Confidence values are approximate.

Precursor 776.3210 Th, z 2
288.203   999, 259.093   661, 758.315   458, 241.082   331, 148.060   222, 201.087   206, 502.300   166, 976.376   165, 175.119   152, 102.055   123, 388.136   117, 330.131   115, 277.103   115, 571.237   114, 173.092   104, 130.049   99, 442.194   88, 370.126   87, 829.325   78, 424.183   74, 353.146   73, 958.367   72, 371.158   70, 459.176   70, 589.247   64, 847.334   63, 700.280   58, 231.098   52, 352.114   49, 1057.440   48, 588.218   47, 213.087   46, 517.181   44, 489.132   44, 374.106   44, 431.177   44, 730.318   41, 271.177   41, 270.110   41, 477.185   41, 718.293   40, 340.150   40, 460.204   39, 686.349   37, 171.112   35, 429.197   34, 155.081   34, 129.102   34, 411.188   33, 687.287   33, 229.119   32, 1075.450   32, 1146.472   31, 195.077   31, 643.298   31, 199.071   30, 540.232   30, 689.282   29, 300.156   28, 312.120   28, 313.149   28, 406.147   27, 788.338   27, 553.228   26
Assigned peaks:
259.093  y2-H2O
148.060  y1
201.087  int AE
976.376  b9
102.055  a1
388.136  y3-H2O
330.131  int AEE
277.103  y2
571.237  b6-H2O
173.092  int AT
130.049  y1-H2O
442.194  b5-H2O
829.325  b8-H2O
958.367  b9-H2O
371.158  b4-H2O
459.176  y4-H2O
589.247  b6
847.334  b8
700.280  b7-H2O
1057.440  b10-H2O
517.181  int EEEE
431.177  int TAEE
270.110  b3-H2O
477.185  y4
718.293  b7
460.204  b5
171.112  int VA
429.197  int EEVA
155.081  int AT-H2O
687.287  y6-H2O
229.119  int EV
1075.450  b10
1146.472  b11
199.071  b2-H2O
300.156  int EVA
312.120  int AEE-H2O
406.147  y3
Matches:
1) ESATAEEEEVAEEE | 90%
Modifications: none; Explained intensity: 52%; Source protein: Dense granule protein 5 (GRA5, Q07828); Species: Toxoplasma gondii

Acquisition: organism=Toxoplasma gondii ME49. Sample conditions: strain: ME49; extract: in-gel tryptic digest. The digest was prepared with trypsin. For these measurements the instrument was Orbitrap Eclipse.